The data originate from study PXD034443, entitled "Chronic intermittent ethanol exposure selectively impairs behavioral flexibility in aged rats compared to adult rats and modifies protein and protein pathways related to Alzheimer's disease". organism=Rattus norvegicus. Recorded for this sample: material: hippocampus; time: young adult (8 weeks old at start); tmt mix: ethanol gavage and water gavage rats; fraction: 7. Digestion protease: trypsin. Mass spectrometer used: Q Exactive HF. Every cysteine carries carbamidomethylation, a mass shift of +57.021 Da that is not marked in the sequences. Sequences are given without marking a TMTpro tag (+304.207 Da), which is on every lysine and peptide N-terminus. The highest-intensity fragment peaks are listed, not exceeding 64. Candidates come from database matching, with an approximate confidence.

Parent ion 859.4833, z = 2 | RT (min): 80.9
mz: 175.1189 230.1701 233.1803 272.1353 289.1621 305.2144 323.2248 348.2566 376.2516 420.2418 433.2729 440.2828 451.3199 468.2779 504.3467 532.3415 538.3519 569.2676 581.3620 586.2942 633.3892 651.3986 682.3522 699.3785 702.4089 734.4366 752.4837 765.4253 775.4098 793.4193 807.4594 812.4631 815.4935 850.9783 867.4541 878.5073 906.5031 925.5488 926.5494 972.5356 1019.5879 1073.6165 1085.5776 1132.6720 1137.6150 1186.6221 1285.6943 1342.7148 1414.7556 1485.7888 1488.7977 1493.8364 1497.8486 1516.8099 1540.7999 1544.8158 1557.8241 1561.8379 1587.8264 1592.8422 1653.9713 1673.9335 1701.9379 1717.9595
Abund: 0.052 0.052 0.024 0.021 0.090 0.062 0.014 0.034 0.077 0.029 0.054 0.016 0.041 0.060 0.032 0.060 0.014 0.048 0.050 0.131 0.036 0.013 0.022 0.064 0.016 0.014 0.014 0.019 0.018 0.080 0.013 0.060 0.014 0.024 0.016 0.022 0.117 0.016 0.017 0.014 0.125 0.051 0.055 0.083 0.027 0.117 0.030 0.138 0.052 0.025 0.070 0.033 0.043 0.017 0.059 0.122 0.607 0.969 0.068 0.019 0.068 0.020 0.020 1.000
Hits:
1) AGVTCIILPAENR 99%
Modifications: only the fixed ones
Explained intensity: 50%
Cleavages seen: 10 of 12
Source protein: Lon protease homolog, mitochondrial (Lonp1, Q924S5)
Ion assignments: 175.1189 = y1, 289.1621 = y2, 586.2942 = y5, 699.3785 = y6, 812.4631 = y7, 925.5488 = y8, 1085.5776 = y9, 1186.6221 = y10, 1285.6943 = y11, 1342.7148 = y12, 376.2516 = b1, 433.2729 = b2, 532.3415 = b3, 633.3892 = b4, 793.4193 = b5, 906.5031 = b6, 1019.5879 = b7, 1132.6720 = b8, 272.1353 = y2-NH3, 569.2676 = y5-NH3, 682.3522 = y6-NH3, 775.4098 = b5-H2O, 348.2566 = a1, 504.3467 = a3, 765.4253 = a5, 878.5073 = a6, 1717.9595 = prec, 305.2144 = intact tag, 926.5494 = y8 iso1